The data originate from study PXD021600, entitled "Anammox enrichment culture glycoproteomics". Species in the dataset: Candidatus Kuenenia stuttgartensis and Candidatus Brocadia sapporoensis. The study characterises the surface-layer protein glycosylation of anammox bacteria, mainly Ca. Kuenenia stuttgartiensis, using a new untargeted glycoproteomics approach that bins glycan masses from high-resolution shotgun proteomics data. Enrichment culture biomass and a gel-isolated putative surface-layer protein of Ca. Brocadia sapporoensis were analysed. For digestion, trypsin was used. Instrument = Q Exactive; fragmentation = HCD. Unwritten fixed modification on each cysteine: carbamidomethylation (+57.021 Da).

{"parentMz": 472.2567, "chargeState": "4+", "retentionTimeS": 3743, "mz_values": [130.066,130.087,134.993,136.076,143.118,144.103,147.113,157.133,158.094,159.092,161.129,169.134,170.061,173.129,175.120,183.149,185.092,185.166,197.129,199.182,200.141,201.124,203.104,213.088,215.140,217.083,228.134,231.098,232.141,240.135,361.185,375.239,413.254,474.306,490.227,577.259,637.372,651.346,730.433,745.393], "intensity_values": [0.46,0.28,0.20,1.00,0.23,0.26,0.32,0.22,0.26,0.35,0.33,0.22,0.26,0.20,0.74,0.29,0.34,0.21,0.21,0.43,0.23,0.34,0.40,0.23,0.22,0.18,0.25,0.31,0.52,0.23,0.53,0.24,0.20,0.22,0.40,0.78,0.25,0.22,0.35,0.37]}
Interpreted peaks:
y1 +R 175.120
y2 +G 232.141
y3 +E 361.185
y4 +E 490.227
y5 +S 577.259
b2 +KA 200.141
b4 +NV 413.254
y1-NH3 158.094
Possible identities:
1. KANVVQKVEAELSEEGR - probable, 90%
Elemental formula: C79H136N24O29; Error: +3.8 ppm; Matched intensity: 27%; Bond coverage: 7 of 16; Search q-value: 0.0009; Source protein: Strongly similar to cd1 nitrite reductase NirS (nirS, Q1Q4F5); Position in protein: 52-68; Precursor neutral mass: 1884.998 Da